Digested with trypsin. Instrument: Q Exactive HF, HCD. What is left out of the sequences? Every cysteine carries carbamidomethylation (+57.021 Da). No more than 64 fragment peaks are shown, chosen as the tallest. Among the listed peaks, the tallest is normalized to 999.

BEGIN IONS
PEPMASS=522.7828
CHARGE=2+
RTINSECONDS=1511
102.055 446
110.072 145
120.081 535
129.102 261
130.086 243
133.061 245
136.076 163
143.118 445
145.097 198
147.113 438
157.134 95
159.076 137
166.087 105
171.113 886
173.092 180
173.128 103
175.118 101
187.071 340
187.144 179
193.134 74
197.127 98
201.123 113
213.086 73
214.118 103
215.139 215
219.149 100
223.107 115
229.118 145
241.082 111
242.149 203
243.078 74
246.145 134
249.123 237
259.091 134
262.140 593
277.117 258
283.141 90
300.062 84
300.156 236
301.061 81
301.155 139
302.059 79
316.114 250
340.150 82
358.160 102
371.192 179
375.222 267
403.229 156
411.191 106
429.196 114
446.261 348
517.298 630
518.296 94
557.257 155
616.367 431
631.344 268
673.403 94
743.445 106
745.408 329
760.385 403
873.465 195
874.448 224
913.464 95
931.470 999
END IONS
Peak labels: 147.113 = y1, 262.140 = y2, 375.222 = y3, 446.261 = y4, 517.298 = y5, 616.367 = y6, 745.408 = y7, 874.448 = y8, 931.470 = y9, 171.113 = b2, 300.156 = b3, 429.196 = b4, 129.102 = y1-H2O, 130.086 = y1-NH3, 913.464 = y9-H2O, 411.191 = b4-H2O, 143.118 = a2, 159.076 = internal GE-CO, 187.071 = internal GE, 201.123 = internal EV-CO, 229.118 = internal EV, 241.082 = internal EE-H2O, 242.149 = internal VAA, 259.091 = internal EE, 316.114 = internal GEE, 340.150 = internal EEV-H2O, 358.160 = internal EEV, 371.192 = internal EVAA, 102.055 = Imm-E
Call: LGEEVAAIDK (confident)
Molecular formula: C45H77N11O17
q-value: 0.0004
Order taken from the database: none